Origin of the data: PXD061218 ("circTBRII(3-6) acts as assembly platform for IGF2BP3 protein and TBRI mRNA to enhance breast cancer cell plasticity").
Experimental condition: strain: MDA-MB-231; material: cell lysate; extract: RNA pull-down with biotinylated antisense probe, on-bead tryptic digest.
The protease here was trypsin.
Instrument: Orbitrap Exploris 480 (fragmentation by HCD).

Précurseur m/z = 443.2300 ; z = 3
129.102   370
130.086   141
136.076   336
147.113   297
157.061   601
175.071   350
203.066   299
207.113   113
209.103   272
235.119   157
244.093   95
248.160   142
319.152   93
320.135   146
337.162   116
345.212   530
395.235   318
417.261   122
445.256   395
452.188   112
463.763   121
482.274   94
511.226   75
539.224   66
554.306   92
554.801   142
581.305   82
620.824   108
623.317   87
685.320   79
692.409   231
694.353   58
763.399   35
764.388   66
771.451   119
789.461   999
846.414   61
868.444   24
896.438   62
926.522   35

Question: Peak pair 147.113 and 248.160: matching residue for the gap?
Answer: Between the peaks lies a gap of 101.047, matching threonine (T), for which the residue mass is 101.048.

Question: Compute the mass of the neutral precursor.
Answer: Take the m/z, subtract 1.00728, multiply what remains by 3, and you get 1326.668 Da.

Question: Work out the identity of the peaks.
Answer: 147.11 [y1 +K] | 248.16 [y2 +T] | 345.21 [y3 +P] | 482.27 [y4 +H] | 692.41 [y6 +PI] | 789.46 [y7 +P] | 395.24 [y7²⁺] | 926.52 [y8 +H] | 463.76 [y8²⁺] | 620.82 [y11²⁺ +DQA] | 203.07 [b2 +SD] | 539.22 [b5 +QAH] | 846.41 [b8 +PPI] | 129.10 [y1-H2O] | 130.09 [y1-NH3] | 771.45 [y7-H2O] | 554.31 [y10-H2O²⁺] | 554.80 [y10-NH3²⁺] | 175.07 [a2] | 511.23 [a5] | 209.10 [internal AH] | 235.12 [internal HP] | 244.09 [internal DQ] | 337.16 [internal QAH] | 445.26 [internal HPPI] | 452.19 [internal DQAH]

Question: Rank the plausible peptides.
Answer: SDQAHPPIHPTK - 99%

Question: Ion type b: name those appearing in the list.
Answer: b2, b5 and b8.

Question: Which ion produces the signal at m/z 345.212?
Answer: mz=345.212; ion=y3; description=the last 3 residues (PTK), charge 1+